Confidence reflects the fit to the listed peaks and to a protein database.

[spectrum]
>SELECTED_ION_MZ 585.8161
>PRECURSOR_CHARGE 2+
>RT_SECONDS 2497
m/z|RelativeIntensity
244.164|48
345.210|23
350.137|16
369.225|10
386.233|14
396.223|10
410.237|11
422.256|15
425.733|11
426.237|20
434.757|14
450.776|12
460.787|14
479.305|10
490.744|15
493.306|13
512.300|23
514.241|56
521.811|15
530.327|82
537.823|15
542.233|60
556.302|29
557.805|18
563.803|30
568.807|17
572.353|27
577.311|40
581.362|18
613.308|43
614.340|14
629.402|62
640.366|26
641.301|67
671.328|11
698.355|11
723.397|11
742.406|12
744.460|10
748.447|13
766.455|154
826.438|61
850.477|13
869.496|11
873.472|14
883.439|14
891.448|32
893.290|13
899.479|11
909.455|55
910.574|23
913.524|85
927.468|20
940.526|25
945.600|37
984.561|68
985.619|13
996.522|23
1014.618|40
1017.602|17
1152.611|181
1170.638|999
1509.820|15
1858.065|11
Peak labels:
| m/z | ion |
|---|---|
| 244.164 | y2+ +PK |
| 345.210 | y3+ +T |
| 530.327 | y5+ +GK |
| 629.402 | y6+ +V |
| 766.455 | y7+ +H |
| 913.524 | y8+ +F |
| 984.561 | y9+ +A |
| 542.233 | b5+ |
| 641.301 | b6+ +V |
| 927.468 | b9+ +GKT |
| 748.447 | y7-H2O+ |
| 909.455 | b9-H2O+ |
| 514.241 | a5+ |
| 613.308 | a6+ |
Candidates, best first:
1) GEAFHVGKTPK: very strong
Mods: none
Monoisotopic mass: 1169.6193 Da
Error: -1.4 ppm
Intensity explained: 29%
Order taken from the database: G1-E2, G7-K8, P10-K11

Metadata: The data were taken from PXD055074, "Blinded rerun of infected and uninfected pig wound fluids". In terms of species, the sample is from Sus scrofa domesticus. The sample: material: wound fluid from dressing; time: 24 hours post infection (day 1); extract: endogenous peptides (30 kDa filtrate). Proteins were digested with trypsin. Spectrometer: timsTOF HT.